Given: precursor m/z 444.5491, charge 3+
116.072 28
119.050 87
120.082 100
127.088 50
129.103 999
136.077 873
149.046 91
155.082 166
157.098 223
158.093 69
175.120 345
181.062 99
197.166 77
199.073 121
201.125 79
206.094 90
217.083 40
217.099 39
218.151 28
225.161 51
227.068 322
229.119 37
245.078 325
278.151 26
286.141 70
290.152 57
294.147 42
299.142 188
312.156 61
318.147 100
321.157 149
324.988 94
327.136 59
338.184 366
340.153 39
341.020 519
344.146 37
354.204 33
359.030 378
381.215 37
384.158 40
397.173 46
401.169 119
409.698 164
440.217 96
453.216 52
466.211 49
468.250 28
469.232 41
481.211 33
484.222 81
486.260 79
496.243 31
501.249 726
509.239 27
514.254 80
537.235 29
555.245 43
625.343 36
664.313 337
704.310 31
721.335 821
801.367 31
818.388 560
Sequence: GVEDIPGYYYR - 0.80 or GVQ[Deamidated]DLPGYYYR - 0.10
The fragments do not clearly separate these candidates.
Neutral mass: 1330.625 Da
Peak labels, taking the likeliest candidate: 129.10 a_2 | 136.08 Imm-Y | 721.34 y_5 | 501.25 y_3 | 818.39 y_6 | 338.18 y_2 | 175.12 y_1 | 664.31 y_4 | 245.08 internal ED | 227.07 internal ED-H2O | 157.10 b_2 | 299.14 internal YY-CO | 155.08 internal PG | 409.70 y_6^2 | 321.16 y_2-NH3 | 401.17 b_4 | 318.15 internal PGY | 484.22 y_3-NH3 | 514.25 b_5 | 201.13 internal VE-CO | 486.26 a_5 | 286.14 b_3 | 158.09 y_1-NH3 | 327.14 internal YY | 127.09 internal PG-CO | 384.16 internal GYY | 217.08 internal ED-CO | 344.15 internal VED | 229.12 internal VE | 481.21 internal PGYY | 496.24 b_5-H2O | 801.37 y_6-NH3 | 704.31 y_5-NH3

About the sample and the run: The sample was sourced from Homo sapiens. The proteins underwent trypsin digestion. Fragmentation technique: HCD.